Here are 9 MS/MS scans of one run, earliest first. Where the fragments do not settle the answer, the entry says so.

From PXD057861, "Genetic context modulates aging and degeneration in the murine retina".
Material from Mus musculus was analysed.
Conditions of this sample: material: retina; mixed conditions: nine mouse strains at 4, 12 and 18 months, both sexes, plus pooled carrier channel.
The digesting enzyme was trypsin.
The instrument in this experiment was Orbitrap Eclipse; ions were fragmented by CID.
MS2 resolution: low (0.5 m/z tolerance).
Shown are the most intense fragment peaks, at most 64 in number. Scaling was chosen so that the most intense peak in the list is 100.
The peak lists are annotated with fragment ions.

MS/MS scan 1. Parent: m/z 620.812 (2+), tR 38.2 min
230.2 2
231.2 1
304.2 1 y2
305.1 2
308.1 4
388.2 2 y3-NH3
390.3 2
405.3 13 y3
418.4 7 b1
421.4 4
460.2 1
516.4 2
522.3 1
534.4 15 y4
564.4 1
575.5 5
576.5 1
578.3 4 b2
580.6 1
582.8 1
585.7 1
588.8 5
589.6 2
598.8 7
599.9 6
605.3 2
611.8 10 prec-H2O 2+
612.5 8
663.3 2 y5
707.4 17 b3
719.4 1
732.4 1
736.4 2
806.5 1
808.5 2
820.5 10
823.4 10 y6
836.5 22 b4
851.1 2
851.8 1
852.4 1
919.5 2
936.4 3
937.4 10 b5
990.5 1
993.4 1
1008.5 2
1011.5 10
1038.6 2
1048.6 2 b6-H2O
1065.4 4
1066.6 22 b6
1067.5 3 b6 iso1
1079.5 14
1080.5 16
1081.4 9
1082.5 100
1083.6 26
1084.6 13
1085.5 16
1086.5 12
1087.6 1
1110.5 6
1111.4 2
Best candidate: [+304.2071]-LC[+57.0215]EETER
Match confidence: secure, 99%
Share of listed intensity explained: 30%
Source protein: Dynamin-3 (Dnm3, Q8BZ98)
Measured neutral mass: 1239.609 Da

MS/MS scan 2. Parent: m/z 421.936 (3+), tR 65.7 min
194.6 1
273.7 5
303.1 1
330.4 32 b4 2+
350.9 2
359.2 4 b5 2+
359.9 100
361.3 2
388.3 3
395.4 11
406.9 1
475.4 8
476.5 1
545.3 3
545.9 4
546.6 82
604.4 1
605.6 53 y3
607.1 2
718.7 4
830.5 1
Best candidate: [+304.2071]-VSPAGPK[+304.2071]
Match confidence: uncertain, 55%
Measured neutral mass: 1262.786 Da

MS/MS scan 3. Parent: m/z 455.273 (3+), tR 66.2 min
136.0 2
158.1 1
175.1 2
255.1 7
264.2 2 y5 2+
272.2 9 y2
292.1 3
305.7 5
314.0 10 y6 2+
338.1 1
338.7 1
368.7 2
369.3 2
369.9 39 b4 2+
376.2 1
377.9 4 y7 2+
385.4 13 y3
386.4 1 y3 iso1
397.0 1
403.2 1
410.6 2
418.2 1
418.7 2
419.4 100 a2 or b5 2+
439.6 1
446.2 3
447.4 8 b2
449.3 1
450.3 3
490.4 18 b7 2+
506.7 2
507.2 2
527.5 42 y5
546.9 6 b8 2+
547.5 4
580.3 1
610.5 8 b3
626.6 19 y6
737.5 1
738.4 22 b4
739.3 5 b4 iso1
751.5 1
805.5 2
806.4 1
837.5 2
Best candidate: [+304.2071]-AAYQVAALPR
Match confidence: secure, 99%
Share of listed intensity explained: 84%
Source protein: 2-iminobutanoate/2-iminopropanoate deaminase (Rida, P52760)
Measured neutral mass: 1362.797 Da

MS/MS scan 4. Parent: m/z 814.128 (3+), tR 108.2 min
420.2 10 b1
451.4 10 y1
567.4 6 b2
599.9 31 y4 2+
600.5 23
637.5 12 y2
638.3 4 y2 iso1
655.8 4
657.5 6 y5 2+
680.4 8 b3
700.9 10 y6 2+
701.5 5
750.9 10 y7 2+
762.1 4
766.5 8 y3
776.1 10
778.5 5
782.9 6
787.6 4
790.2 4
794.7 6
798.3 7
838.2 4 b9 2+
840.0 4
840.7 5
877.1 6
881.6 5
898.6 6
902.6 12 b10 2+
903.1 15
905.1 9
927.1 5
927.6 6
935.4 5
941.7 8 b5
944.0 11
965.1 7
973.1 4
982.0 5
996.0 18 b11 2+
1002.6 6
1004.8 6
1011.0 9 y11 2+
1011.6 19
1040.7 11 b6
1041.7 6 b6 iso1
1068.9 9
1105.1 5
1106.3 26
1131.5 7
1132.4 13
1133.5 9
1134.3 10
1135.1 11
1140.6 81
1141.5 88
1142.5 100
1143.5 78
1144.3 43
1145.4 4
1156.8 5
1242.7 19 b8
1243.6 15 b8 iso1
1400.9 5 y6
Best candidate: [+304.2071]-DFINFVSDK[+304.2071]EWK[+304.2071]
Match confidence: secure, 99%
Share of listed intensity explained: 24%
Source protein: Thioredoxin-related transmembrane protein 1 (Tmx1, Q8VBT0)
Measured neutral mass: 2439.362 Da

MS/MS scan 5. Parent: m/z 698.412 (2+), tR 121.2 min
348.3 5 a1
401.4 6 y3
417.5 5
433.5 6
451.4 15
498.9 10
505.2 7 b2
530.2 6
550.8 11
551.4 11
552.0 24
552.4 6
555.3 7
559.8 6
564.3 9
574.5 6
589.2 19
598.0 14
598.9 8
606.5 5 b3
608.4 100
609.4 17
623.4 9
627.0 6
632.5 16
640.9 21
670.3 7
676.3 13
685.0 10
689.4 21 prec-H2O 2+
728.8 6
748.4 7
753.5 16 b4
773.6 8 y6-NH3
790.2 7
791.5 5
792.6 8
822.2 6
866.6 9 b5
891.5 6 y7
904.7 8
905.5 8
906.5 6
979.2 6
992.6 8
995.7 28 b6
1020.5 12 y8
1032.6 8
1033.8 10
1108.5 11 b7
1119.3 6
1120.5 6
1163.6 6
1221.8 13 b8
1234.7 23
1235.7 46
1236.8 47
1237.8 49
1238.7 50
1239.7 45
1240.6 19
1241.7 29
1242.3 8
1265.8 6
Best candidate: [+304.2071]-AETFLELLR
Match confidence: probable, 90%
Share of listed intensity explained: 16%
Source protein: Structure-specific endonuclease subunit SLX4 (Slx4, Q6P1D7)
Measured neutral mass: 1394.809 Da

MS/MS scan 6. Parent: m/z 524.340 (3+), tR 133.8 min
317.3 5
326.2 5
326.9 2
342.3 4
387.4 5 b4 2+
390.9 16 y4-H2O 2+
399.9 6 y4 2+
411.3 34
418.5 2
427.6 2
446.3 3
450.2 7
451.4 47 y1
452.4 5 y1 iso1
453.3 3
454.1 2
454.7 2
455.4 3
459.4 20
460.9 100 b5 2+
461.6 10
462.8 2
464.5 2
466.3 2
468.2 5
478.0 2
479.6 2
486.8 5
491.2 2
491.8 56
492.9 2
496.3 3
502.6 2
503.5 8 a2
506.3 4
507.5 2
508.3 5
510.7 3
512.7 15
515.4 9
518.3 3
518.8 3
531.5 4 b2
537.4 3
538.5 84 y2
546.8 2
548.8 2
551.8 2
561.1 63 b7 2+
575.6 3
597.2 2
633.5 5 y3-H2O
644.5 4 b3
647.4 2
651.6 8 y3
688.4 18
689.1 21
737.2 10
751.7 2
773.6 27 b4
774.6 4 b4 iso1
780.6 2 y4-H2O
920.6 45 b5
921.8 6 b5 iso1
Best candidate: [+304.2071]-IILEFLSK[+304.2071]
Match confidence: secure, 99%
Share of listed intensity explained: 60%
Source protein: DNA mismatch repair protein Msh2 (Msh2, P43247)
Measured neutral mass: 1569.998 Da

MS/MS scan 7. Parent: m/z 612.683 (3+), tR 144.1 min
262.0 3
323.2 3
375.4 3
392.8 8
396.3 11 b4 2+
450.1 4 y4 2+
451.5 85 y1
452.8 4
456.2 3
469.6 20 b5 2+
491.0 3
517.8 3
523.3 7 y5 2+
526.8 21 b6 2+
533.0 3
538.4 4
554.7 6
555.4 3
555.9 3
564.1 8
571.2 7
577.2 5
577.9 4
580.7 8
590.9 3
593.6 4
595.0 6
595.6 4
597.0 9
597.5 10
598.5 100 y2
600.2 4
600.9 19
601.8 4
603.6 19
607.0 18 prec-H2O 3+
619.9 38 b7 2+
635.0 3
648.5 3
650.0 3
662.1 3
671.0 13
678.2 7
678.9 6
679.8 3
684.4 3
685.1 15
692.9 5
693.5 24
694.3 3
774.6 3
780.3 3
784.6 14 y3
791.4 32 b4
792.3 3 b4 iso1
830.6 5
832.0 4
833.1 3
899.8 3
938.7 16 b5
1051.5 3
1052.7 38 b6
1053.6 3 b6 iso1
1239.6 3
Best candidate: [+304.2071]-FPELFNWFK[+304.2071]
Match confidence: secure, 99%
Share of listed intensity explained: 60%
Source protein: Paired amphipathic helix protein Sin3a (Sin3a, Q60520)
Measured neutral mass: 1835.027 Da

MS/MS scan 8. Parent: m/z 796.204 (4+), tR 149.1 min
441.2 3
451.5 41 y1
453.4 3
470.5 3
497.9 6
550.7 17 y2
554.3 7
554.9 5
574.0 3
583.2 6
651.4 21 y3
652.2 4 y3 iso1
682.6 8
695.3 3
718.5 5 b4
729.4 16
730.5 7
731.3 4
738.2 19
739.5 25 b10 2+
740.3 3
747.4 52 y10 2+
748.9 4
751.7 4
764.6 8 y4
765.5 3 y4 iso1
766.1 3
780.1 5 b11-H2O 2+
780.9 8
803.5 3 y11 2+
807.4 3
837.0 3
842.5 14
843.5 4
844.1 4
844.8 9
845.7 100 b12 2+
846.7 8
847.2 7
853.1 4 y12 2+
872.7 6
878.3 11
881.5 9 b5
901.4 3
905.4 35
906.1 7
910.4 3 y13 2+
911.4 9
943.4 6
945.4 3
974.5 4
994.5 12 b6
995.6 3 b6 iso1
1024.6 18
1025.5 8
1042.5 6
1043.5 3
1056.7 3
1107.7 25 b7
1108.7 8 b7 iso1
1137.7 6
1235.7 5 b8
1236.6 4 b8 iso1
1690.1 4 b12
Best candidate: [+304.2071]-DQVAYLIQQNVIPPFC[+57.0215]NLLTVK[+304.2071]
Match confidence: secure, 99%
Share of listed intensity explained: 55%
Source protein: Importin subunit alpha-3 (Kpna4, O35343)
Measured neutral mass: 3180.787 Da

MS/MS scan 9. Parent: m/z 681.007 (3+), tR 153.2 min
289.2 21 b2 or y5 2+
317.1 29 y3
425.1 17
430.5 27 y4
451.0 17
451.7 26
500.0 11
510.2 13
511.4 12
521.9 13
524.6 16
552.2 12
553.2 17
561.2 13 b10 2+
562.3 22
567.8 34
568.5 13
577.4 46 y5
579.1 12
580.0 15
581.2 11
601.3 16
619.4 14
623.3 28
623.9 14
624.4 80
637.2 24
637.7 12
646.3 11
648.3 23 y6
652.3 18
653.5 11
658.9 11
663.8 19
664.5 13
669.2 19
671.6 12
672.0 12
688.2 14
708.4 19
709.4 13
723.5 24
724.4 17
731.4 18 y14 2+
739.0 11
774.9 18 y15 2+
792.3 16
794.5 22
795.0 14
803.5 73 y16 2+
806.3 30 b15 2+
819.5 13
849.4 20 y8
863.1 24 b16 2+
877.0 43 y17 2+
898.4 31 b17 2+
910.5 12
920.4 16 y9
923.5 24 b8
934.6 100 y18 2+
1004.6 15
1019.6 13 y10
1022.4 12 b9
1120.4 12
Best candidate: [+42.0106]-MDFGSLETVVANSAFIAAR
Match confidence: secure, 99%
Share of listed intensity explained: 43%
Source protein: Rhodopsin kinase GRK1 (Grk1, Q9WVL4)
Measured neutral mass: 2039.999 Da